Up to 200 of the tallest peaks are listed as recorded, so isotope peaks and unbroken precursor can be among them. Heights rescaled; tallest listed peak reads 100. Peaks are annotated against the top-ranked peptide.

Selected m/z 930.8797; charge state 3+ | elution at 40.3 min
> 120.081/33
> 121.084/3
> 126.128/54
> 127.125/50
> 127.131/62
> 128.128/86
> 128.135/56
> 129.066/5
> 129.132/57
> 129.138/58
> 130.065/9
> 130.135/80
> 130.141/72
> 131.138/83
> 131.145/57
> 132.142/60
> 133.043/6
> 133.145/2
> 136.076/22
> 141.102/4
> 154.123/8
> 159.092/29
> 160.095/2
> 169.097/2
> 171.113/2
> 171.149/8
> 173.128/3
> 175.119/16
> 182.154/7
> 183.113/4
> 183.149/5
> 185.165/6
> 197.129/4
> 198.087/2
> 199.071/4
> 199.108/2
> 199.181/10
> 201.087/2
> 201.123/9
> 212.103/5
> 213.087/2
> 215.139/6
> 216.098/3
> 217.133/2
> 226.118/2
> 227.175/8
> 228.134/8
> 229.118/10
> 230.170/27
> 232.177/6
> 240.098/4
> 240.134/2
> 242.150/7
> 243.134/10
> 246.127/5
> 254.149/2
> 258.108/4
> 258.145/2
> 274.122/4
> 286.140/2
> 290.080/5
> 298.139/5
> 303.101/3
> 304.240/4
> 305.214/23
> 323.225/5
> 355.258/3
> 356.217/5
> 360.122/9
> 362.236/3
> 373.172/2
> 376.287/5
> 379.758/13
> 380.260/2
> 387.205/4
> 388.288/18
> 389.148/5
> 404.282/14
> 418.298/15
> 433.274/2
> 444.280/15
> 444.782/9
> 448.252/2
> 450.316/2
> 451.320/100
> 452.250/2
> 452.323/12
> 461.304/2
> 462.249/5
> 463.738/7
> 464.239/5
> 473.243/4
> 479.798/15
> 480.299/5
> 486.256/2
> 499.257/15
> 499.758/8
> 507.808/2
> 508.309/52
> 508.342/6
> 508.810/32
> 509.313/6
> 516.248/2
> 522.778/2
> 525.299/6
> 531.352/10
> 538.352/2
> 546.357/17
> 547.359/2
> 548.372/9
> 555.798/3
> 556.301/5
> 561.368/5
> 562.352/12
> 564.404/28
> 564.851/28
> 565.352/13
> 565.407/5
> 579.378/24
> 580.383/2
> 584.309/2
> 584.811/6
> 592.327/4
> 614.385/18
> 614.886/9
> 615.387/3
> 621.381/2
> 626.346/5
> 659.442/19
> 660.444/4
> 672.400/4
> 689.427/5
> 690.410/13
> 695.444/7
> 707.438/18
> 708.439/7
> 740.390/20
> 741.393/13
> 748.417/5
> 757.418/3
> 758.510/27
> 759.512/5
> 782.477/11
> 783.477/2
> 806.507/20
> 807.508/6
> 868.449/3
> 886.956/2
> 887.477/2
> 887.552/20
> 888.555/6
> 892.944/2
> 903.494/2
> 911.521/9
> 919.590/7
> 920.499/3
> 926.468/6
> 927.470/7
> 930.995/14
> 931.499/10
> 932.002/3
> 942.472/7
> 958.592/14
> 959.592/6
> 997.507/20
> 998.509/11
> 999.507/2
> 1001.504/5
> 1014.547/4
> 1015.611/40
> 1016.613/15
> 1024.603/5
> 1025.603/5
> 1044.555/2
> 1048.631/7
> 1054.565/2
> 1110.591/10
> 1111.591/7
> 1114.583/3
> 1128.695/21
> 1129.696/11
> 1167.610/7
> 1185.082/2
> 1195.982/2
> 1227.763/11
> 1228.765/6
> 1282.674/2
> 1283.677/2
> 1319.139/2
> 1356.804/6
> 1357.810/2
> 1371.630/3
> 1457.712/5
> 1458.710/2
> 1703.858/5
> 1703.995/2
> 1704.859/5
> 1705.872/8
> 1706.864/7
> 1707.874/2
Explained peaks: {"451.320": "y1", "128.128": "tag reporter", "131.138": "tag reporter", "130.135": "tag reporter", "130.141": "tag reporter", "127.131": "tag reporter", "132.142": "tag reporter", "129.138": "tag reporter", "131.145": "tag reporter", "129.132": "tag reporter", "128.135": "tag reporter", "126.128": "tag reporter", "127.125": "tag reporter", "1015.611": "b7", "758.510": "b4", "579.378": "y2", "305.214": "whole tag", "1128.695": "b8", "887.552": "b5", "806.507": "y4", "659.442": "b3", "707.438": "y3", "546.357": "b2", "418.298": "b1", "1016.613": "b7 M+1", "958.592": "b6", "690.410": "y3-17", "452.323": "y1 M+1", "562.352": "y2-17", "1129.696": "b8 M+1", "1227.763": "b9", "919.590": "y5", "1048.631": "y6", "708.439": "y3 M+1", "242.150": "internal AGL", "1228.765": "b9 M+1", "133.043": "imm C(cam)", "888.555": "b5 M+1", "959.592": "b6 M+1", "807.508": "y4 M+1", "1356.804": "b10", "689.427": "y3-18", "759.512": "b4 M+1", "389.148": "internal VEC(+57.02)", "356.217": "internal LLE", "561.368": "y2-18", "240.098": "internal EAG-18", "258.108": "internal EAG", "660.444": "b3 M+1", "387.205": "internal C(+57.02)LL", "580.383": "y2 M+1", "547.359": "b2 M+1", "516.248": "internal EC(+57.02)LL", "1357.810": "b10 M+1", "133.145": "tag reporter"}
Suggested sequence: (+304.21)-LQLVEAGLVEC(+57.02)LLEIVQQK(+304.21)
Confidence: confident, 99%
Lower-ranked matches: n/a
Formula: C113[13C]14H218N26[15N]4O36S
Theoretical neutral mass: 2789.6222 Da
Explained intensity: 56%
Bond coverage: 16 of 18
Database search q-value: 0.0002
Stretches of unproven order: C11-L13
Probable co-eluting peptide: (+304.21)-GYTNWAIGLSVADLIESMLK(+304.21) (3+, m/z 930.52): b2 525.299, y2 564.404, b3 626.346, y3 695.444, b4 740.390, y4 782.477, y5 911.521, b5 926.468, b6 997.507, y6 1024.603, b7 1110.591, b8 1167.610

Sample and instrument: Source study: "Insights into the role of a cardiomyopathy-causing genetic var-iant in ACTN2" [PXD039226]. Sampled organism(s): Mus musculus. Sample details: strain: C57BL/6J; material: embryonic heart ventricle; time: embryonic day 15.5; multiplexed genotypes: wild type and homozygous Actn2 p.Met228Thr (6 each). Proteins were proteolysed with trypsin. What were the spectra measured on? Q Exactive HF.